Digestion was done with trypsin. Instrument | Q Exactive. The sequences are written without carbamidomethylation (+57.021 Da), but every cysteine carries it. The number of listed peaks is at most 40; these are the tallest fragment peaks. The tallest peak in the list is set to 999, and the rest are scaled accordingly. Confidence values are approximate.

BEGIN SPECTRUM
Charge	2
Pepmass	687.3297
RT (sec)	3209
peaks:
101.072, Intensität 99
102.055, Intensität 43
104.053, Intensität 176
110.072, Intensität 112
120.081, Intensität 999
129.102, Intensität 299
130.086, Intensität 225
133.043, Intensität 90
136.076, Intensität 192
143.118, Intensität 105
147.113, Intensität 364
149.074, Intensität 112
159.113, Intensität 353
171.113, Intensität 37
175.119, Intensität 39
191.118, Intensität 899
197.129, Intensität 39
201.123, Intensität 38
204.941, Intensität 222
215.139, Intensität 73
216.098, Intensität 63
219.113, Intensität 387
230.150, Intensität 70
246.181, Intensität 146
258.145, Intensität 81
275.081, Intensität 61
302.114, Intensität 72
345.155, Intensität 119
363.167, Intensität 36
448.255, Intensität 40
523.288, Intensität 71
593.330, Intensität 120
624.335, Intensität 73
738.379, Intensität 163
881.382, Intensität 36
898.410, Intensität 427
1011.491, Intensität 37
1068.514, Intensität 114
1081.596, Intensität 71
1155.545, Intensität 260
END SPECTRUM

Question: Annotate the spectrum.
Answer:
147.113  y1 +K
246.181  y2 +V
523.288  y4 +NY
624.335  y5 +T
738.379  y6 +N
898.410  y7 +C
1011.491  y8 +I
1068.514  y9 +G
1155.545  y10 +S
219.113  b2 +AF
363.167  b4 +SG
129.102  y1-H2O
130.086  y1-NH3
881.382  y7-NH3
345.155  b4-H2O
191.118  a2
143.118  internal GI-CO
171.113  internal GI
216.098  internal NT
258.145  internal SGI
275.081  internal CN
120.081  immonium F
133.043  immonium C(cam)
136.076  immonium Y

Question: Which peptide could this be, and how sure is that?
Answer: AFSGICNTNYVK
Match probability: 0.99
Competing matches: nothing close